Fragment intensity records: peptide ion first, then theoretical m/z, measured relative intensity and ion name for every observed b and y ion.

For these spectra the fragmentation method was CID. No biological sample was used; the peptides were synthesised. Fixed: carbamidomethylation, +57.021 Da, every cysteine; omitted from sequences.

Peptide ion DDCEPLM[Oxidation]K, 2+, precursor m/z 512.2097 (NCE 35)
147.113: 2 y1, 231.061: 9 b2, 252.646: 1 y4²⁺, 294.148: 7 y2, 317.167: 1 y5²⁺,
391.092: 22 b3, 397.183: 61 y6²⁺, 407.232: 3 y3, 454.696: 8 y7²⁺, 504.285: 100 y4,
520.134: 7 b4, 617.187: 2 b5, 633.328: 43 y5, 730.271: 4 b6, 793.358: 27 y6,
877.307: 22 b7, 908.385: 1 y7

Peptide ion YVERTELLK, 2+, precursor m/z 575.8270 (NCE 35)
260.197: 12 y2, 263.139: 6 b2, 373.281: 15 y3, 380.240: 4 y6²⁺, 389.690: 2 b6²⁺,
392.182: 2 b3, 444.761: 4 y7²⁺, 446.232: 4 b7²⁺, 494.295: 5 y8²⁺, 502.324: 3 y4,
502.774: 3 b8²⁺, 548.283: 7 b4, 603.371: 4 y5, 649.330: 3 b5, 759.472: 9 y6,
778.373: 42 b6, 888.515: 18 y7, 891.457: 68 b7, 987.583: 3 y8, 1004.541: 100 b8

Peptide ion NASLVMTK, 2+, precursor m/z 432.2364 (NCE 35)
147.113: 1 y1, 186.087: 32 b2, 248.160: 3 y2, 273.119: 4 b3, 296.180: 1 y5²⁺,
339.696: 1 y6²⁺, 375.215: 4 y7²⁺, 379.201: 7 y3, 386.203: 3 b4, 478.269: 13 y4,
485.272: 3 b5, 591.353: 18 y5, 616.312: 2 b6, 678.385: 100 y6, 717.360: 2 b7,
749.423: 5 y7

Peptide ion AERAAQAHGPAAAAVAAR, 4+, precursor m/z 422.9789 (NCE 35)
159.100: 2 y3²⁺, 175.119: 4 y1, 179.098: 1 b3²⁺, 201.087: 3 b2, 208.634: 11 y4²⁺,
214.616: 2 b4²⁺, 244.153: 12 y5²⁺, 246.156: 16 y2, 250.135: 1 b5²⁺, 279.672: 5 y6²⁺,
298.151: 1 b9³⁺, 317.193: 60 y3, 330.502: 2 b10³⁺, 331.186: 2 y11³⁺, 349.683: 2 b7²⁺,
350.709: 3 y8²⁺, 354.181: 1 b11³⁺, 357.188: 1 b3, 377.860: 8 b12³⁺, 397.551: 12 y13³⁺,
399.235: 7 y9²⁺, 401.539: 28 b13³⁺, 416.262: 65 y4, 418.212: 2 b8²⁺, 428.225: 1 b4,
444.909: 1 y15³⁺, 446.723: 2 b9²⁺, 458.241: 42 b15³⁺, 481.920: 39 b16³⁺, 487.299: 18 y5,
495.249: 4 b10²⁺, 496.275: 3 y11²⁺, 499.262: 7 b5, 505.599: 7 b17³⁺, 530.768: 17 b11²⁺,
531.794: 6 y12²⁺, 539.957: 4 y17³⁺, 558.336: 3 y6, 566.286: 43 b12²⁺, 595.823: 1 y13²⁺,
601.805: 97 b13²⁺, 627.321: 1 b6, 629.373: 1 y7, 631.342: 2 y14²⁺, 637.323: 100 b14²⁺,
686.858: 11 b15²⁺, 698.358: 2 b7, 700.410: 1 y8, 722.376: 1 b16²⁺, 744.911: 1 y16²⁺,
757.895: 1 b17²⁺, 797.463: 1 y9, 835.417: 1 b8

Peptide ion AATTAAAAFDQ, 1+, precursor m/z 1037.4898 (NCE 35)
345.177: 1 b4, 409.172: 3 y3, 416.214: 3 b5, 480.209: 5 y4, 487.251: 8 b6,
551.246: 15 y5, 558.288: 27 b7, 622.283: 19 y6, 629.325: 47 b8, 693.320: 9 y7,
776.394: 62 b9, 794.368: 8 y8, 891.421: 100 b10, 895.416: 12 y9, 966.453: 2 y10

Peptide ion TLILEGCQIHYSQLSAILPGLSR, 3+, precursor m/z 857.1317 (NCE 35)
262.151: 1 y2, 328.223: 3 b3, 375.235: 1 y3, 378.242: 1 y7²⁺, 432.257: 5 y4,
441.307: 3 b4, 457.277: 2 y9²⁺, 529.309: 100 y5, 570.350: 4 b5, 577.848: 2 y11²⁺,
583.305: 4 b10²⁺, 621.364: 3 y12²⁺, 627.371: 4 b6, 642.393: 46 y6, 664.837: 2 b11²⁺,
708.353: 9 b12²⁺, 755.477: 68 y7, 771.425: 12 y14²⁺, 772.382: 22 b13²⁺, 787.402: 3 b7,
826.515: 27 y8, 827.967: 14 y15²⁺, 828.924: 56 b14²⁺, 872.440: 12 b15²⁺, 891.997: 6 y16²⁺,
907.959: 27 b16²⁺, 913.547: 26 y9, 915.460: 3 b8, 964.501: 96 b17²⁺, 972.012: 4 y17²⁺,
1000.523: 11 y18²⁺, 1021.043: 62 b18²⁺, 1026.631: 10 y10, 1028.544: 7 b9, 1065.044: 12 y19²⁺,
1069.569: 4 b19²⁺, 1098.080: 5 b20²⁺, 1121.586: 8 y20²⁺, 1154.622: 12 b21²⁺, 1154.689: 12 y11,
1165.603: 4 b10, 1178.128: 13 y21²⁺, 1198.138: 5 b22²⁺, 1234.670: 1 y22²⁺, 1241.721: 2 y12,
1328.667: 2 b11, 1404.785: 1 y13, 1415.699: 2 b12, 1541.844: 1 y14, 1543.757: 1 b13,
1656.841: 1 b14

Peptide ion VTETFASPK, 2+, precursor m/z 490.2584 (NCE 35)
147.113: 2 y1, 201.123: 26 b2, 244.166: 10 y2, 275.155: 1 y5²⁺, 325.679: 1 y6²⁺,
330.166: 2 b3, 331.198: 24 y3, 390.200: 2 y7²⁺, 402.235: 15 y4, 431.214: 12 b4,
440.724: 10 y8²⁺, 549.303: 17 y5, 578.282: 6 b5, 649.319: 11 b6, 650.351: 28 y6,
736.351: 6 b7, 779.393: 100 y7, 833.404: 2 b8, 880.441: 17 y8

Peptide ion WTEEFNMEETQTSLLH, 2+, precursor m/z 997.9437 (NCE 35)
288.134: 1 b2, 382.245: 9 y3, 417.177: 4 b3, 469.277: 18 y4, 529.262: 6 y9²⁺,
546.219: 13 b4, 570.325: 29 y5, 693.288: 12 b5, 698.383: 15 y6, 725.338: 4 y12²⁺,
799.431: 66 y7, 807.331: 13 b6, 854.380: 13 y14²⁺, 904.904: 8 y15²⁺, 928.473: 73 y8,
938.371: 21 b7, 1057.516: 100 y9, 1067.414: 14 b8, 1188.557: 56 y10, 1196.456: 18 b9,
1297.504: 7 b10, 1302.599: 83 y11, 1425.563: 12 b11, 1449.668: 50 y12, 1526.610: 9 b12,
1578.710: 23 y13, 1613.642: 4 b13, 1707.753: 11 y14, 1726.726: 3 b14, 1808.801: 2 y15,
1839.811: 8 b15

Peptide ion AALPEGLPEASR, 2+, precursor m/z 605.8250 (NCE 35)
175.119: 1 y1, 256.166: 4 b3, 262.151: 1 y2, 333.188: 1 y3, 336.687: 1 y6²⁺,
353.218: 1 b4, 365.198: 1 y7²⁺, 429.719: 1 y8²⁺, 462.231: 1 y4, 478.246: 100 y9²⁺,
482.261: 2 b5, 534.788: 16 y10²⁺, 539.282: 1 b6, 559.283: 18 y5, 570.306: 1 y11²⁺,
652.366: 11 b7, 672.367: 2 y6, 729.389: 5 y7, 749.419: 1 b8, 858.432: 2 y8,
878.462: 1 b9, 949.499: 1 b10, 955.484: 24 y9, 1036.531: 1 b11, 1068.568: 1 y10,
1139.605: 1 y11

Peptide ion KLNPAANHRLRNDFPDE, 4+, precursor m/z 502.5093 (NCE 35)
148.060: 25 y1, 227.145: 5 b4²⁺, 242.186: 2 b2, 263.087: 38 y2, 282.824: 1 b8³⁺,
298.182: 2 b6²⁺, 334.858: 1 b9³⁺, 355.203: 1 b7²⁺, 356.229: 18 b3, 360.140: 46 y3,
372.553: 1 b10³⁺, 387.860: 1 y9³⁺, 423.733: 1 b8²⁺, 424.586: 2 b11³⁺, 433.546: 2 y10³⁺,
446.693: 1 y7²⁺, 453.282: 20 b4, 471.560: 5 y11³⁺, 495.239: 47 y12³⁺, 507.209: 12 y4,
518.918: 1 y13³⁺, 524.319: 8 b5, 581.286: 4 y9²⁺, 589.284: 10 y15³⁺, 595.356: 3 b6,
620.659: 21 b16³⁺, 626.978: 52 y16³⁺, 649.815: 6 y10²⁺, 693.397: 1 b12²⁺, 706.837: 10 y11²⁺,
709.399: 1 b7, 736.278: 1 y6, 742.355: 100 y12²⁺, 750.911: 16 b13²⁺, 777.874: 2 y13²⁺,
824.445: 1 b14²⁺, 826.400: 11 y14²⁺, 872.971: 1 b15²⁺, 883.422: 1 y15²⁺, 892.380: 1 y7,
1005.464: 1 y8

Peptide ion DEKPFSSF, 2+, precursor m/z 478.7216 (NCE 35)
166.086: 54 y1, 245.077: 46 b2, 253.118: 34 y2, 309.150: 1 b5²⁺, 340.150: 13 y3,
352.666: 1 b6²⁺, 373.172: 21 b3, 396.182: 14 b7²⁺, 421.208: 3 y7²⁺, 470.225: 11 b4,
487.219: 1 y4, 584.271: 64 y5, 617.293: 23 b5, 704.325: 38 b6, 712.366: 100 y6,
791.357: 97 b7, 841.409: 4 y7

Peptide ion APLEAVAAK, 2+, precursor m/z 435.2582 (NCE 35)
147.113: 2 y1, 169.097: 8 b2, 218.150: 2 y2, 230.150: 1 y5²⁺, 282.181: 5 b3,
289.187: 5 y3, 351.213: 9 y7²⁺, 388.255: 5 y4, 399.740: 100 y8²⁺, 411.224: 7 b4,
459.293: 16 y5, 482.261: 3 b5, 581.329: 3 b6, 588.335: 24 y6, 652.366: 13 b7,
701.419: 36 y7, 723.404: 7 b8, 798.472: 2 y8

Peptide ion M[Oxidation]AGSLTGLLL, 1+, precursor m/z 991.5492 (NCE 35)
363.133: 1 b4, 415.292: 2 y4, 476.217: 3 b5, 516.339: 7 y5, 577.265: 6 b6,
629.423: 5 y6, 634.286: 9 b7, 716.455: 5 y7, 747.371: 40 b8, 773.477: 8 y8,
844.514: 2 y9, 860.455: 100 b9